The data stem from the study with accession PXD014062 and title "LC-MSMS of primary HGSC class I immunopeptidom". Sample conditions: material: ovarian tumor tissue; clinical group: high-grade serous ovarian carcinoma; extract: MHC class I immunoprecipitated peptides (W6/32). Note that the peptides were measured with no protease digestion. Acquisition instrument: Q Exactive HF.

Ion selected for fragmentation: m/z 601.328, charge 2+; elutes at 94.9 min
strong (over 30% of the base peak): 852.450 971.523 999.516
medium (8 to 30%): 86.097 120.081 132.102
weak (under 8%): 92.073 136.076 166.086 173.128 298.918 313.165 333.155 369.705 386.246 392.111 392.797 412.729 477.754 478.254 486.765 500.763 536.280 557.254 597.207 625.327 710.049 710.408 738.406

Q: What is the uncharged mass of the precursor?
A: 1200.641 Da, where the mass equals 2 times (m/z − 1.00728).

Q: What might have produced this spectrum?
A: RPSHFLNFAL
Conf.: very strong, 99%
Alternatives: none

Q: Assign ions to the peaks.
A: 86.097 = immonium L/I | 120.081 = immonium F | 132.102 = y1 | 313.165 = b5^2 | 333.155 = int(NFA) | 369.705 = b6^2 | 478.254 = b4 | 625.327 = b5 | 710.408 = a6 | 738.406 = b6 | 852.450 = b7 | 971.523 = a8 | 999.516 = b8

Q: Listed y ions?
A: y1.

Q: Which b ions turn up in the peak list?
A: b4, b5, b6, b7 and b8.

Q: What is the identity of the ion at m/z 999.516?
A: The signal at m/z 999.516 corresponds to b8, namely the first 8 residues (RPSHFLNF), charge 1+.